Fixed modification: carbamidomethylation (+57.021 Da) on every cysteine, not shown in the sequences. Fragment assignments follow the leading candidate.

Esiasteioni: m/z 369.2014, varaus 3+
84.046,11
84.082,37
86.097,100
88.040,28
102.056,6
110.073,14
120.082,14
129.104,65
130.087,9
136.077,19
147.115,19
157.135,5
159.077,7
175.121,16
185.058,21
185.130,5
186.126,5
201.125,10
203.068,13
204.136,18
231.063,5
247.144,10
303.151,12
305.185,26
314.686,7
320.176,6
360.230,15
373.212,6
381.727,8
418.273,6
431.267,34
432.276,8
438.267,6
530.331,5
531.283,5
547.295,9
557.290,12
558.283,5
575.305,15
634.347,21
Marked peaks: 147.115 y1 +K; 204.136 y2 +G; 305.185 y3 +T; 418.273 y4 +L; 634.347 y6 +SE; 381.727 y7^2 +K; 438.267 y8^2 +L; 231.063 b2 +DD; 129.104 y1-18; 130.087 y1-17; 186.126 y2-18; 201.125 y4-17^2; 373.212 y7-17^2; 88.040 a1; 203.068 a2; 159.077 TG internal; 84.046 imm E-18; 84.082 imm K-17; 86.097 imm L/I; 102.056 imm E
Ranked matches:
* DDLKSELTGK: secure
Mods: none
Elemental formula: C46H80N12O19
Mass error: +14.5 ppm
Bond coverage: 7 of 9
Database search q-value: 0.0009

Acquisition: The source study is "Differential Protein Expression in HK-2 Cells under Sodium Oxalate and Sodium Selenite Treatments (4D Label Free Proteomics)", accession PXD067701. The sample analysed here came from Homo sapiens. Experimental condition: strain: HK-2; material: cells. The proteins had been digested by trypsin. Data were collected with HCD fragmentation on Q Exactive.